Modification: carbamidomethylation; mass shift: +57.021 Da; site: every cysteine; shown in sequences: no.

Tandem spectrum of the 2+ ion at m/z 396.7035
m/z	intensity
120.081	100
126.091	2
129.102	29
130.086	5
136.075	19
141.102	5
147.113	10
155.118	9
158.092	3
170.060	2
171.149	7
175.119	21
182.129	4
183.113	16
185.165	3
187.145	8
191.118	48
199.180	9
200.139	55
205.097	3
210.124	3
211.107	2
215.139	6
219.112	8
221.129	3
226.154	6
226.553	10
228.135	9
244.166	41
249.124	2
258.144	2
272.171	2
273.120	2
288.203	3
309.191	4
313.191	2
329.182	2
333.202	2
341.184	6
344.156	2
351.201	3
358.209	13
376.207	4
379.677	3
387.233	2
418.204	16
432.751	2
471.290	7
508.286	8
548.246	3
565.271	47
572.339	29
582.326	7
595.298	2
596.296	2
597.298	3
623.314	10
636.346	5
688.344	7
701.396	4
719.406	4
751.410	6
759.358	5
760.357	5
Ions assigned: 175.12: y1 +R; 418.20: y4 +GAD; 565.27: y5 +F; 228.14: b2 +NI; 158.09: y1-NH3; 273.12: y2-NH3; 344.16: y3-NH3; 548.25: y5-NH3; 210.12: b2-H2O; 211.11: b2-NH3; 200.14: a2; 120.08: immonium F
Top candidate: NIFGADR, favoured, 80%
Neutral mass: 791.392 Da

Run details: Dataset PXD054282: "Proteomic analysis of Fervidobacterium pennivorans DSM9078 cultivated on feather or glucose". The sample was obtained from Fervidobacterium pennivorans DSM 9078. Conditions of this sample: strain: DSM 9078; genome: CP003260. Digestion of the proteins employed trypsin. Recorded on Orbitrap Exploris 480.